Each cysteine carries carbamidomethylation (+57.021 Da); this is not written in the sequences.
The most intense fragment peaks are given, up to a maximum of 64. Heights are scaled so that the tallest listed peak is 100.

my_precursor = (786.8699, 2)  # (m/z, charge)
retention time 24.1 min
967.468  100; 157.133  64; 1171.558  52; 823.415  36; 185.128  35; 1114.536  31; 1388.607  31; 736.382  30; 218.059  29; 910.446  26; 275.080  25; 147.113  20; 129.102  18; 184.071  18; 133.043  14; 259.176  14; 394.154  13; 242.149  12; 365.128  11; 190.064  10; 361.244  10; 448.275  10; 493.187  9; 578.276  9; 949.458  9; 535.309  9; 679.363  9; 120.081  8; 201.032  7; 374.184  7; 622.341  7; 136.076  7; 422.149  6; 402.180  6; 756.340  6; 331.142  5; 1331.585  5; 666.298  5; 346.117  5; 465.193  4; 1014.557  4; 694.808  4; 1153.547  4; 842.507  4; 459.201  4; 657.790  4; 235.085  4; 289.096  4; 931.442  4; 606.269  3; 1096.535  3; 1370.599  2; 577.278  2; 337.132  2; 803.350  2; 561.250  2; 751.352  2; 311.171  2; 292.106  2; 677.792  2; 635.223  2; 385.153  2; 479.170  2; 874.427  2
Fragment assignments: 967.468 [y11]; 157.133 [a2]; 1171.558 [y13]; 823.415 [y9]; 185.128 [b2]; 1114.536 [y12]; 1388.607 [y15]; 736.382 [y8]; 218.059 [int. GC]; 910.446 [y10]; 275.080 [int. GCG]; 147.113 [y1]; 129.102 [y1-H2O]; 133.043 [imm(C(cam))]; 242.149 [b3]; 365.128 [int. CGF]; 190.064 [int. GC-CO]; 361.244 [y3]; 448.275 [y4]; 578.276 [a6]; 949.458 [y11-H2O]; 535.309 [y5]; 679.363 [y7]; 120.081 [imm(F)]; 374.184 [a4]; 622.341 [y6]; 422.149 [int. GCGF]; 402.180 [b4]; 331.142 [int. IGC]; 1331.585 [y14]; 666.298 [y14²⁺]; 694.808 [y15²⁺]; 1153.547 [y13-H2O]; 459.201 [b5]; 657.790 [y14-NH3²⁺]; 606.269 [b6]; 1096.535 [y12-H2O]; 1370.599 [y15-H2O]; 577.278 [y13-H2O²⁺]; 751.352 [y16²⁺]
Candidate: AIGCGFGSSGGSSSTIK, 99%
Monoisotopic mass: 1571.7250 Da
Precursor error: +0.2 ppm
Cleavages seen: 15 of 16
Observed mass: 1571.725 Da
Residues whose order the peaks leave open: T15-I16

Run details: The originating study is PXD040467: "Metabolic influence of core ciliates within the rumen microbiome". The sample was taken from Bos taurus. Sample details: material: rumen fluid; extract: SDS lysate, in-gel tryptic digest. The proteins had been digested by trypsin. Instrument = Q Exactive HF.